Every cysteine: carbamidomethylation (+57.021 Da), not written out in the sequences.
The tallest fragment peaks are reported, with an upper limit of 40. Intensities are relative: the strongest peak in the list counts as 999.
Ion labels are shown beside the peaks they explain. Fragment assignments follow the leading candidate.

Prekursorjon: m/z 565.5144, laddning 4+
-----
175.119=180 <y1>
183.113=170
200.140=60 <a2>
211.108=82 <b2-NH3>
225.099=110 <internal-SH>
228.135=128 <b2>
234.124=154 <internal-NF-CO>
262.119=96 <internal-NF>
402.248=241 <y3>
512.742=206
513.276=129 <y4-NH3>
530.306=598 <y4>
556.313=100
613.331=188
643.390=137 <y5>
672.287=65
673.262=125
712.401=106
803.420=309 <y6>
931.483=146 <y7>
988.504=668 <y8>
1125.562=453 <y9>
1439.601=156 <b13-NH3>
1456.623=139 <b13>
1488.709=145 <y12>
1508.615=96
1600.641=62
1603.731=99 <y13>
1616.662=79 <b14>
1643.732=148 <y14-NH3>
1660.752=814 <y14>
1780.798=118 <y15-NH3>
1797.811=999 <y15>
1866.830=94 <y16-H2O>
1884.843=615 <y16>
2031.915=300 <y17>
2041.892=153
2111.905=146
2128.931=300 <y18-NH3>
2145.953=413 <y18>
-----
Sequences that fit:
* LNFSHGDYAEHGQCIQNLR | confident, 99%
Modified residues: only the fixed ones
Share of listed intensity explained: 85%
Bond coverage: 15 of 18
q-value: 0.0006
Species: Enterobacter cloacae
Order not shown by the fragments: Y8-E10, N17-L18

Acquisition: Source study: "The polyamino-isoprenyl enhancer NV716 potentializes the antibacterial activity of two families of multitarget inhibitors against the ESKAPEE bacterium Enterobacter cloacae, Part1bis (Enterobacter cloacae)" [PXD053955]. Species: Enterobacter cloacae. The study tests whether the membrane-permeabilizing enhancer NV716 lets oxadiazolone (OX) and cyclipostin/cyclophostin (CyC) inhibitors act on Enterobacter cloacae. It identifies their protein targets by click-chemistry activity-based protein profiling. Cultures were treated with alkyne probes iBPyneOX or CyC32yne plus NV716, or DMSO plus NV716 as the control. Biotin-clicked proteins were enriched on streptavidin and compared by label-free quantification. Experimental condition: strain: ATCC 23355; material: cell lysate; extract: streptavidin enrichment of click-labelled proteins. Digestion of the proteins employed trypsin. For these measurements the instrument was Q Exactive Plus. Note that fragments of known charge are reported as if singly charged.